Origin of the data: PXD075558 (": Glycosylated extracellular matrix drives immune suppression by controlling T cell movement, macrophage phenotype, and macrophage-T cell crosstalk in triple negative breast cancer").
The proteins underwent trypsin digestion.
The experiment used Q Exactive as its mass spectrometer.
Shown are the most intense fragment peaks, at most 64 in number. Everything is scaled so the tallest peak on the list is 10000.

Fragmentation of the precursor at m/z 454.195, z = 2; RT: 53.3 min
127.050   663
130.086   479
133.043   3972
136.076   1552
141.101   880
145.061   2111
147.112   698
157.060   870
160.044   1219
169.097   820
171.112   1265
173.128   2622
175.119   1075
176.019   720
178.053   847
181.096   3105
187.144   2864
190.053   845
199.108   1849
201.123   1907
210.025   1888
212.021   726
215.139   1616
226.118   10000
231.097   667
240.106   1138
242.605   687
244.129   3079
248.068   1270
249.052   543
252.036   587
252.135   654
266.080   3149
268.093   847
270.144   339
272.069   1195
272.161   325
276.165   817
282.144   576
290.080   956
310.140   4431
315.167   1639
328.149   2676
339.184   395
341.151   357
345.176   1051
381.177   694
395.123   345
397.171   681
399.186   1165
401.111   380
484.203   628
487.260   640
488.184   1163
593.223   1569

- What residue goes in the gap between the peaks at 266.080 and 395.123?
  Taking the difference yields 129.043, in agreement with glutamate (E), residue mass 129.043.

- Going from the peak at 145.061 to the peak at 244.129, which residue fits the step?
  A difference of 99.068 is observed; it matches valine (V), residue mass 99.068.

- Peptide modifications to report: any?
  Yes, it has carbamylation on the N-terminus and carbamidomethylation on C7.

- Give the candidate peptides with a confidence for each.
  (carb)-TVAPTEC(cam)S, 0.90

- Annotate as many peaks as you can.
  {"imm. C(cam)": 133.043, "b_1": 145.061, "b_2-H2O": 226.118, "b_2": 244.129, "y_2-H2O": 248.068, "internal APT-H2O": 252.135, "y_2": 266.080, "internal APT": 270.144, "internal PTE-H2O": 310.140, "b_3": 315.167, "internal PTE": 328.149, "y_3": 395.123, "internal APTE": 399.186, "internal PTEC(cam)": 488.184, "y_5": 593.223}

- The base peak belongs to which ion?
  m/z 226.118 corresponds to b_2-H2O, i.e. the first 2 residues (TV), charge 1+ after loss of water.

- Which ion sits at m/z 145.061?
  m/z 145.061 is identified as b_1, representing the first residue (T), charge 1+.

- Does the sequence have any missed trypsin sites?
  There are none.